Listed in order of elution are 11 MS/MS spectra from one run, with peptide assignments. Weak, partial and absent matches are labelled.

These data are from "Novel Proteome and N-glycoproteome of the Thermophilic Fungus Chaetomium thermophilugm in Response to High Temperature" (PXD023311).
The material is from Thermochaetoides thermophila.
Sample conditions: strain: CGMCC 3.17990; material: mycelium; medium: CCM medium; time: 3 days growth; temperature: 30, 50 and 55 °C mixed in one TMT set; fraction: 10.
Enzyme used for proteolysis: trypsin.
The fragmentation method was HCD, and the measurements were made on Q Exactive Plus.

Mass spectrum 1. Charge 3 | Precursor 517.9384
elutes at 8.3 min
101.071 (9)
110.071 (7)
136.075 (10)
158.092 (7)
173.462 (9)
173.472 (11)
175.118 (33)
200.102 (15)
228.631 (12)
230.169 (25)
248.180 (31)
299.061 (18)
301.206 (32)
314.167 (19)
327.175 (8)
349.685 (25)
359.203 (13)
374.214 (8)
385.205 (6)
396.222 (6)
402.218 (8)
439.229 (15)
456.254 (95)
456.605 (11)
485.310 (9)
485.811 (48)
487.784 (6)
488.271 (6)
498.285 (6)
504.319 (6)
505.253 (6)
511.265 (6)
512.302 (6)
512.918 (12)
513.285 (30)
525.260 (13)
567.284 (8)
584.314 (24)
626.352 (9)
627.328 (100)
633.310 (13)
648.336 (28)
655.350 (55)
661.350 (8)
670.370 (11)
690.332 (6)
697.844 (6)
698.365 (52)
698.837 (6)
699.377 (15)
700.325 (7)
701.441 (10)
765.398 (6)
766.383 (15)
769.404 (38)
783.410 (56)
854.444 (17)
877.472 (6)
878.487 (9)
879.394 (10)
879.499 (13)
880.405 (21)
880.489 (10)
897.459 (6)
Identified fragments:
175.118,y1 +R
359.203,y3 +PS
456.254,y4 +P
228.631,y4 2+
584.314,y5 +Q
655.350,y6 +A
783.410,y7 +Q
854.444,y8 +A
301.206,b1 +[+229.1629]-A
513.285,b3 +PN[+0.9840]
627.328,b4 +N
698.365,b5 +A
769.404,b6 +A
897.459,b7 +Q
158.092,y1-NH3
439.229,y4-NH3
567.284,y5-NH3
765.398,y7-H2O
766.383,y7-NH3
511.265,y10-H2O 2+
670.370,a5
200.102,internal AQ
101.071,imm(Q)
230.169,tag ion
Candidate: [+229.1629]-APN[+0.9840]NAAQAQPPSR
Confidence in the match: likely, 70%
Also possible: [+229.1629]-APNN[+0.9840]AAQAQPPSR [long shot, 30%]
These differ only in where the modification sits.

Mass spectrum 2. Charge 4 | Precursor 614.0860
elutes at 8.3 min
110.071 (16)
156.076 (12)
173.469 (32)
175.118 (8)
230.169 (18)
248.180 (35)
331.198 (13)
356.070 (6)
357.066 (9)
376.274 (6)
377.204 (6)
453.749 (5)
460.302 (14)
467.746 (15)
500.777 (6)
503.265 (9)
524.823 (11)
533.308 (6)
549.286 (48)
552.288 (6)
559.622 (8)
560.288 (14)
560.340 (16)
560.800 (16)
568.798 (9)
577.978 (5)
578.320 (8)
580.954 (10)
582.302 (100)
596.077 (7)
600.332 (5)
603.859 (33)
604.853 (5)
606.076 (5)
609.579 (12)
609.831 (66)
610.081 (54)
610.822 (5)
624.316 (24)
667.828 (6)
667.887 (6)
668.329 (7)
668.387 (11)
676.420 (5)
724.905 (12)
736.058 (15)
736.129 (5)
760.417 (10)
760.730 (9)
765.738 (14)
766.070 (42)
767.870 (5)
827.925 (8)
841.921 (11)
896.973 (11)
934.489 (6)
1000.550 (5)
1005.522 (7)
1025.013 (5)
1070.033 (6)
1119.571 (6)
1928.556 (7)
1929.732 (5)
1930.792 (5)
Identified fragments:
376.274,y1 +K[+229.1629]
460.302,y4 2+ +GEK[+229.1629]
524.823,y5 2+ +E
560.340,y6 2+ +A
603.859,y7 2+ +S
667.887,y8 2+ +Q
724.905,y9 2+ +N
896.973,y13 2+
230.169,tag ion
668.387,y8 2+ M+1
Candidate: [+229.1629]-ARSDSGEANQSAEGEK[+229.1629]K[+229.1629] picked at isotope +2
Confidence in the match: very likely, 90%
Also possible: none found
PTMs: a TMT 6/10/11-plex tag on the N-terminus, a TMT 6/10/11-plex tag on K16 and a TMT 6/10/11-plex tag on K17
Calculated mass: 2450.2970 Da

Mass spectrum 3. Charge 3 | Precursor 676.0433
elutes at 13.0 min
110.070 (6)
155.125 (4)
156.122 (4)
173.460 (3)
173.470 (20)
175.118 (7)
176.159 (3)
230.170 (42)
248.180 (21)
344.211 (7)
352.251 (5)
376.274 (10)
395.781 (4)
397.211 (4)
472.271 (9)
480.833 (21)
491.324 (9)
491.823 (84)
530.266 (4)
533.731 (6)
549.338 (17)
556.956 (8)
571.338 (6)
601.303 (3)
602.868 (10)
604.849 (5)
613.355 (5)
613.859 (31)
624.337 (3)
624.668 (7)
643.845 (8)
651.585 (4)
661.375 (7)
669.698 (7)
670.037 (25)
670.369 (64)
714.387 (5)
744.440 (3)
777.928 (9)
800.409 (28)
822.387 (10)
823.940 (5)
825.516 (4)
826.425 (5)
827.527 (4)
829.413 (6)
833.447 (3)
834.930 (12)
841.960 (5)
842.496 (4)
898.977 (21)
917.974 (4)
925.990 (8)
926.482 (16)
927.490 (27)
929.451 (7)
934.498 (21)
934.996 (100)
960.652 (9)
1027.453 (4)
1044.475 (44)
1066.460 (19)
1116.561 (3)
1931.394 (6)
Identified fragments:
376.274,y1 +K[+229.1629]
395.781,y3 2+ +GK[+229.1629]
960.652,y5 +GL
480.833,y5 2+
549.338,y6 2+ +D[+21.9819]
613.859,y7 2+ +E
777.928,y10 2+ +VND
841.960,y11 2+ +Q
344.211,b1 +[+229.1629]-N
472.271,b2 +Q
571.338,b3 +V
800.409,b5 +ND
929.451,b6 +E
1066.460,b7 +D[+21.9819]
604.849,y7-H2O 2+
833.447,y11-NH3 2+
670.037,precursor-H2O 3+
670.369,precursor-NH3 3+
230.170,tag ion
Candidate: [+229.1629]-NQVNDEDGLGK[+229.1629]K[+229.1629] plus a sodium ion in place of a proton (+21.982 Da), site not determined
Confidence in the match: very likely, 90%
Also possible: none found

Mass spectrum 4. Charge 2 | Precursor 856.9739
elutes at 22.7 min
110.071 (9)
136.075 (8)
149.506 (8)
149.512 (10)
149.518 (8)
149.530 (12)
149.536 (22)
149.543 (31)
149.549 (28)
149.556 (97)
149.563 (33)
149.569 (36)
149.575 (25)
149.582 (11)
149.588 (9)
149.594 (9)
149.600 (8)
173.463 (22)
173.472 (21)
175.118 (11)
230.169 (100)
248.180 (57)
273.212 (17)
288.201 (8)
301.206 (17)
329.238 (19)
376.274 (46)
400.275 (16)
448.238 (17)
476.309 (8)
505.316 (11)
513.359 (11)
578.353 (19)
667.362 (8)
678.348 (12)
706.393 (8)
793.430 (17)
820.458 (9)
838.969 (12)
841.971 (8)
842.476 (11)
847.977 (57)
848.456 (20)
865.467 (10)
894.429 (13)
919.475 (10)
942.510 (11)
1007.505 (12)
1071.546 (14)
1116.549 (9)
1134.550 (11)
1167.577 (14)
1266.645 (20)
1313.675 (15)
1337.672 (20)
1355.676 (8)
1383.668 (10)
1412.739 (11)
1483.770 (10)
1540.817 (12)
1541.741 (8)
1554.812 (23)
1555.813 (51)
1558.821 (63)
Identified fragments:
376.274,y1 +K[+229.1629]
942.510,y7
1071.546,y8 +E
1313.675,y10 +LE
1412.739,y11 +V
301.206,b1 +[+229.1629]-A
400.275,b2 +V
513.359,b3 +L
842.476,b6 +EEA
1337.672,b11
273.212,a1
848.456,precursor-NH3 2+
230.169,tag ion
Candidate: [+229.1629]-AVLEEAGSSLEK[+229.1629], carrying a sodium ion in place of a proton (+21.982 Da) at an undetermined site
Confidence in the match: very likely, 90%
Also possible: none found

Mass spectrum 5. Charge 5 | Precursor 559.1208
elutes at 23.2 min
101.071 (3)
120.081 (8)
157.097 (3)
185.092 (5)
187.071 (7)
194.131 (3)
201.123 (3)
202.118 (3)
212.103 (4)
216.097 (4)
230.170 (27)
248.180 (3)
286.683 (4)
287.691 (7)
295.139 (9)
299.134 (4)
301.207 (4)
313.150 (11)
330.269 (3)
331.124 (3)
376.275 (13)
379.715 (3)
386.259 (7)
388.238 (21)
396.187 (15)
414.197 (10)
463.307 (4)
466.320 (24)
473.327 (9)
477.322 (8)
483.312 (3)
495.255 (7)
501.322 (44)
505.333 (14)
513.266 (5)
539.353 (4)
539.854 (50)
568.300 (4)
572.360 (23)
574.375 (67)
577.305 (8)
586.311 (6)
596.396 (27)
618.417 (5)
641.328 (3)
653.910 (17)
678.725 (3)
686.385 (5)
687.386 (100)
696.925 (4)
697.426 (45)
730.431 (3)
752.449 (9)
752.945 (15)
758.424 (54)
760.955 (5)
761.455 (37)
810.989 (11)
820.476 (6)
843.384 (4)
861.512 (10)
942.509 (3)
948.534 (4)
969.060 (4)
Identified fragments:
376.275,y1 +K[+229.1629]
477.322,y2 +T
574.375,y3 +P
287.691,y3 2+
466.320,y4 2+ +K[+229.1629]
539.854,y5 2+ +F
596.396,y6 2+ +I
653.910,y7 2+ +D
697.426,y8 2+ +S
761.455,y9 2+ +Q
810.989,y10 2+ +V
861.512,y11 2+ +T
969.060,y13 2+ +SQ
678.725,y14 3+ +P
301.207,b1 +[+229.1629]-A
388.238,b2 +S
501.322,b3 +I
572.360,b4 +A
687.386,b5 +D
758.424,b6 +A
942.509,b8 +PS
752.449,y9-H2O 2+
752.945,y9-NH3 2+
483.312,b3-H2O
473.327,a3
730.431,a6
157.097,internal PS-CO
185.092,internal PS
187.071,internal AD
201.123,internal SI
216.097,internal SQ
295.139,internal PSQ-H2O
313.150,internal PSQ
331.124,internal QSD
414.197,internal PSQT
505.333,internal FK[+229.1629]
513.266,internal PSQTV
618.417,internal IFK[+229.1629]
641.328,internal PSQTVQ
101.071,imm(Q)
120.081,imm(F)
230.170,tag ion
Candidate: [+229.1629]-ASIADAPSQTVQSDIFK[+229.1629]PTK[+229.1629]
Confidence in the match: near certain, 99%
Also possible: none found
PTMs: a TMT 6/10/11-plex tag on the N-terminus, a TMT 6/10/11-plex tag on K17 and a TMT 6/10/11-plex tag on K20
Calculated mass: 2790.5736 Da
Specificity: one end was not made by the enzyme

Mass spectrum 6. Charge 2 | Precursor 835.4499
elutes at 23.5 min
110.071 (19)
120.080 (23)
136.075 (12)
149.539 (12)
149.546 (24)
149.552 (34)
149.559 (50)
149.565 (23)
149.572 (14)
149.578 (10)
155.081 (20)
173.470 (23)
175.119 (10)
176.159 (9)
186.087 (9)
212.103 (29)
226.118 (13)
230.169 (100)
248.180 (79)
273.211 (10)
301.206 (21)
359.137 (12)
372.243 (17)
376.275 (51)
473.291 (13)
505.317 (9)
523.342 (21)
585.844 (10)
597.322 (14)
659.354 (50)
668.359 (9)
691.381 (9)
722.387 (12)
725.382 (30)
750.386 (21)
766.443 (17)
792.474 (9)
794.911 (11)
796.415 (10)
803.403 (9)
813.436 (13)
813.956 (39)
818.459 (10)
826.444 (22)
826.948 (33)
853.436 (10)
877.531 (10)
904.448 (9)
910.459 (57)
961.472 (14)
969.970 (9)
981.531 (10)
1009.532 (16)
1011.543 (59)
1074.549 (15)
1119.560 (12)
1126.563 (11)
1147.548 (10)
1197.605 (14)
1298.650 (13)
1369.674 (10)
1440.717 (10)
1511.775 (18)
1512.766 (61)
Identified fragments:
376.275,y1 +K[+229.1629]
523.342,y2 +F
766.443,y4 +GW
1011.543,y7 +GST
1126.563,y8 +D
1197.605,y9 +A
1298.650,y10 +T
1369.674,y11 +A
301.206,b1 +[+229.1629]-A
372.243,b2 +A
473.291,b3 +T
659.354,b5 +AD
803.403,b7 +GS
904.448,b8 +T
961.472,b9 +G
1147.548,b10 +W
273.211,a1
1119.560,a10
826.444,precursor-H2O 2+
120.080,imm(F)
230.169,tag ion
826.948,precursor-H2O 2+ M+1
Candidate: [+229.1629]-AATADGSTGWFK[+229.1629]
Confidence in the match: near certain, 99%
Also possible: none found
PTMs: a TMT 6/10/11-plex tag on the N-terminus and a TMT 6/10/11-plex tag on K12
Calculated mass: 1668.8877 Da
Specificity: one end was not made by the enzyme

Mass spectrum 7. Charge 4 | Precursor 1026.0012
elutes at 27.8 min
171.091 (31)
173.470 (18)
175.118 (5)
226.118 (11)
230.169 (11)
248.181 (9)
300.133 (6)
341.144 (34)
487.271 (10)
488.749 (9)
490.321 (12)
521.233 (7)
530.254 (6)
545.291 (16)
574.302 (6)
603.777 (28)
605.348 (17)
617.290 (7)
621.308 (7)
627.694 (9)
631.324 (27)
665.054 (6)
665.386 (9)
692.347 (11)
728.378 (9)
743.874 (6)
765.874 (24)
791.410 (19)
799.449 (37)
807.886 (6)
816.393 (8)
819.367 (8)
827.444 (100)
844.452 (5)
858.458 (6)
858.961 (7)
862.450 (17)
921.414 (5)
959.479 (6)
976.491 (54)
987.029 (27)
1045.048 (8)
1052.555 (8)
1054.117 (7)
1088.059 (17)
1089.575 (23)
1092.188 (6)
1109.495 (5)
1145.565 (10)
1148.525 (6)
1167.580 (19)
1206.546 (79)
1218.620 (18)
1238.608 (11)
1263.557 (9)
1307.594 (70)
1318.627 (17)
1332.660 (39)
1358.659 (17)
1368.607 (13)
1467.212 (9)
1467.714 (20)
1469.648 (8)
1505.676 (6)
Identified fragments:
175.118,y1 +R
530.254,y4 +PEE
617.290,y5 +S
819.367,y7 +AM
1148.525,y10 +SLE
1358.659,y12 +PI
858.458,y13 2+ +K[+229.1629]
987.029,y16 2+ +GTV
1088.059,y18 2+ +SN[+0.9840]
1145.565,y19 2+ +D
1238.608,y20 2+ +W
1318.627,y21 2+ +C[+57.0215]
1467.212,y24 2+ +PTV
487.271,b3 +[+229.1629]-AAD
574.302,b4 +S
631.324,b5 +G
728.378,b6 +P
827.444,b7 +V
1052.555,b9 +PQ
1167.580,b10 +D
799.449,a7
341.144,internal PQD
230.169,tag ion
858.961,y13 2+ M+1
1467.714,y24 2+ M+1
Candidate: [+229.1629]-AADSGPVPQDPTVC[+57.0215]WDSN[+0.9840]GTVK[+229.1629]PISLEAMSPEER picked at isotope +1
Confidence in the match: very likely, 90%
Also possible: none found
PTMs: a TMT 6/10/11-plex tag on the N-terminus, carbamidomethylation on C14, deamidation on N18 and a TMT 6/10/11-plex tag on K22
Calculated mass: 4098.9920 Da

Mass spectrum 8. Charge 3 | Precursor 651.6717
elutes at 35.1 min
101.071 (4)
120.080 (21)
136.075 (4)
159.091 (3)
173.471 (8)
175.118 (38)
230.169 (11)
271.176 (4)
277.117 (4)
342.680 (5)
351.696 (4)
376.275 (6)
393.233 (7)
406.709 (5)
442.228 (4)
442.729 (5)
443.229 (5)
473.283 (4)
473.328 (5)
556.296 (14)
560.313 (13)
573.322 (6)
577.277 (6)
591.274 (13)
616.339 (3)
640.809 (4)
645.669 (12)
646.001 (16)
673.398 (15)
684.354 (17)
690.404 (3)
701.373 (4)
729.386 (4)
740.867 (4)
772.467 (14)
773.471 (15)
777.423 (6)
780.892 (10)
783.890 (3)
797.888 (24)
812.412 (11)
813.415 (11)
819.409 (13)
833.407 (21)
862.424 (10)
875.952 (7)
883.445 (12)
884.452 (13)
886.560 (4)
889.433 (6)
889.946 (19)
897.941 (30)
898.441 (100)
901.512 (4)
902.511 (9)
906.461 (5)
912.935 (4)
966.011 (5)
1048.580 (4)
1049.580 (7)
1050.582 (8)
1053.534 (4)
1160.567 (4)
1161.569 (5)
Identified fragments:
175.118,y1 +R
473.283,y4 +NAL
560.313,y5 +S
673.398,y6 +L
772.467,y7 +V
780.892,y13 2+
393.233,b1 +[+229.1629]-Y
556.296,b2 +Y
684.354,b3 +Q
812.412,b4 +Q
883.445,b5 +A
271.176,y2-NH3
906.461,y8-NH3
1053.534,y9-NH3
645.669,precursor-H2O 3+
646.001,precursor-NH3 3+
101.071,imm(Q)
120.080,imm(F)
136.075,imm(Y)
230.169,tag ion
884.452,b5 M+1
Candidate: [+229.1629]-YYQQAFEVLSNALR plus a sodium ion in place of a proton (+21.982 Da), site not determined
Confidence in the match: very likely, 90%
Also possible: none found

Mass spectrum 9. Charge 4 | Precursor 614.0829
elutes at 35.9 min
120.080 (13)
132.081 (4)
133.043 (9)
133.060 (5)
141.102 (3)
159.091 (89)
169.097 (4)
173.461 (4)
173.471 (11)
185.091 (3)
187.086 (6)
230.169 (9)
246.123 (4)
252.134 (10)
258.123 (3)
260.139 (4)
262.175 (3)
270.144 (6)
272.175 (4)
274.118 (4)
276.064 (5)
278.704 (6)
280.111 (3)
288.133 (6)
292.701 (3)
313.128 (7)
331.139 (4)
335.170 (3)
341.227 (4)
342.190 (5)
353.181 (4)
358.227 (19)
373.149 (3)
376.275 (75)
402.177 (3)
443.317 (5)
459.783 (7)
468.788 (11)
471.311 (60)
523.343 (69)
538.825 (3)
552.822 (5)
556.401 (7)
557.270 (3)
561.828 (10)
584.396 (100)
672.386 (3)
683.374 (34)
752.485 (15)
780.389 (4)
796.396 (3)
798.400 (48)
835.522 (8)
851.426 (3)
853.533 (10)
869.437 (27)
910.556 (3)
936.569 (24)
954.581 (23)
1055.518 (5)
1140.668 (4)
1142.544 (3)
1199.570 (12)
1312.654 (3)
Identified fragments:
376.275,y1 +K[+229.1629]
523.343,y2 +F
262.175,y2 2+
683.374,y3 +C[+57.0215]
342.190,y3 2+
798.400,y4 +N[+0.9840]
869.437,y5 +A
1055.518,y6 +W
1142.544,y7 +S
1199.570,y8 +G
1312.654,y9 +L
358.227,b1 +[+229.1629]-Q
471.311,b2 +L
584.396,b3 +I
752.485,b5 +PA
853.533,b6 +T
954.581,b7 +T
1140.668,b8 +W
780.389,y4-H2O
835.522,b6-H2O
936.569,b7-H2O
443.317,a2
556.401,a3
141.102,internal PA-CO
169.097,internal PA
246.123,internal SW-CO
252.134,internal PAT-H2O
258.123,internal WA
260.139,internal TW-CO
270.144,internal PAT
274.118,internal SW
276.064,internal N[+0.9840]C[+57.0215]
288.133,internal TW
313.128,internal GSW-H2O
331.139,internal GSW
373.149,internal WAN[+0.9840]
402.177,internal GSWA
557.270,internal PATTW
120.080,imm(F)
133.043,imm(C(cam))
159.091,imm(W)
230.169,tag ion
Candidate: [+229.1629]-QLIPATTWLGSWAN[+0.9840]C[+57.0215]FK[+229.1629] picked at isotope +1
Confidence in the match: very likely, 90%
Also possible: none found
PTMs: a TMT 6/10/11-plex tag on the N-terminus, deamidation on N14, carbamidomethylation on C15 and a TMT 6/10/11-plex tag on K17
Calculated mass: 2451.3026 Da

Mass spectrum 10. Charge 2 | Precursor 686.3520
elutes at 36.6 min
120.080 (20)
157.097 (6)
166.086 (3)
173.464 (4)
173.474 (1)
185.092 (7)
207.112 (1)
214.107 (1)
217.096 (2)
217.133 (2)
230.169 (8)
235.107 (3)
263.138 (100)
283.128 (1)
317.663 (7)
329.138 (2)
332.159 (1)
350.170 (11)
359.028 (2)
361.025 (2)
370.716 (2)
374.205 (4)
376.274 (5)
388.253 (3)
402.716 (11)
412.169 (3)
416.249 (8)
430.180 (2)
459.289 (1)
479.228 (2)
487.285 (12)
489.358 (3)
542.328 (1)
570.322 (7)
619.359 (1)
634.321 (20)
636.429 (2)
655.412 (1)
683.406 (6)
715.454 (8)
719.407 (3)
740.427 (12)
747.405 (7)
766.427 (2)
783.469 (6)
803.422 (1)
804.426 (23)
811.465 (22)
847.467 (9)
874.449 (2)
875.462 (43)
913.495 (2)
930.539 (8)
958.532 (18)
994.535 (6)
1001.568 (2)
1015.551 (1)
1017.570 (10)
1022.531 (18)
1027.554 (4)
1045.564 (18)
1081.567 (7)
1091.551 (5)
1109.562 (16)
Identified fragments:
166.086,y1 +F
263.138,y2 +P
350.170,y3 +S
416.249,b1 +[+229.1629]-W
487.285,b2 +A
634.321,b3 +M[+15.9949]
747.405,b4 +L
804.426,b5 +G
875.462,b6 +A
1022.531,b7 +F
1109.562,b8 +S
332.159,y3-H2O
479.228,y4-H2O
570.322,b3-CH4SO
683.406,b4-CH4SO
740.427,b5-CH4SO
811.465,b6-CH4SO
958.532,b7-CH4SO
1045.564,b8-CH4SO
1091.551,b8-H2O
388.253,a1
459.289,a2
719.407,a4
847.467,a6
994.535,a7
1081.567,a8
157.097,internal SP-CO
185.092,internal SP
207.112,internal FS-CO
217.096,internal FS-H2O
235.107,internal FS
120.080,imm(F)
230.169,tag ion
Candidate: [+229.1629]-WAM[+15.9949]LGAFSPF
Confidence in the match: near certain, 99%
Also possible: none found
PTMs: a TMT 6/10/11-plex tag on the N-terminus and oxidation on M3
Calculated mass: 1370.6896 Da
Specificity: one end was not made by the enzyme

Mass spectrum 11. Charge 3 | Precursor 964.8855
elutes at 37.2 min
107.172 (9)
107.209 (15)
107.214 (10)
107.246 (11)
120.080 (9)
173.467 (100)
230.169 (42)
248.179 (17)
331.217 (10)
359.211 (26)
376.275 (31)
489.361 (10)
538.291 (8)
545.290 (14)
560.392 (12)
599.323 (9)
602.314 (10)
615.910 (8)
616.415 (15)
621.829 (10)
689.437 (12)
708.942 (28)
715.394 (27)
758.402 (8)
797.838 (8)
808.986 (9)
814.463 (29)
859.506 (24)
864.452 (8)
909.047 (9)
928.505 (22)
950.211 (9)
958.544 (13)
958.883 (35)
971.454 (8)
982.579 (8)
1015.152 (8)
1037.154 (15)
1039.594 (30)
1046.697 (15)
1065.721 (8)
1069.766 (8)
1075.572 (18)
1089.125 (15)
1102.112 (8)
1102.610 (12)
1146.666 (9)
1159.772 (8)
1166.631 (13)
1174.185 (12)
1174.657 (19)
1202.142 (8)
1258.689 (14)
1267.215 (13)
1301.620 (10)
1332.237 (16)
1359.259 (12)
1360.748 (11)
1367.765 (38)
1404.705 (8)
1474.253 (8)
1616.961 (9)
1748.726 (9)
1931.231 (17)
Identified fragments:
376.275,y1 +K[+229.1629]
489.361,y2 +L
560.392,y3 +A
689.437,y4 +E
1046.697,y5 +K[+229.1629]
1159.772,y6 +L
615.910,y7 2+ +A
708.942,y9 2+ +GE
1616.961,y11 +AE
808.986,y11 2+
859.506,y12 2+ +T
909.047,y13 2+ +V
982.579,y14 2+ +F
1039.594,y15 2+ +N
1089.125,y16 2+ +V
1174.185,y18 2+ +GL
1267.215,y19 2+ +W
359.211,b1 +[+229.1629]-E
545.290,b2 +W
602.314,b3 +G
715.394,b4 +L
814.463,b5 +V
928.505,b6 +N
1075.572,b7 +F
1174.657,b8 +V
1102.112,b16 2+
1166.631,b17 2+ +E
1202.142,b18 2+ +A
1258.689,b19 2+ +L
331.217,a1
958.544,precursor-H2O 3+
958.883,precursor-NH3 3+
120.080,imm(F)
230.169,tag ion
616.415,y7 2+ M+1
1102.610,b16 2+ M+1
Candidate: [+229.1629]-EWGLVNFVTAEGEALK[+229.1629]EALK[+229.1629] picked at isotope +1
Confidence in the match: near certain, 99%
Also possible: none found
PTMs: a TMT 6/10/11-plex tag on the N-terminus, a TMT 6/10/11-plex tag on K16 and a TMT 6/10/11-plex tag on K20
Calculated mass: 2890.6413 Da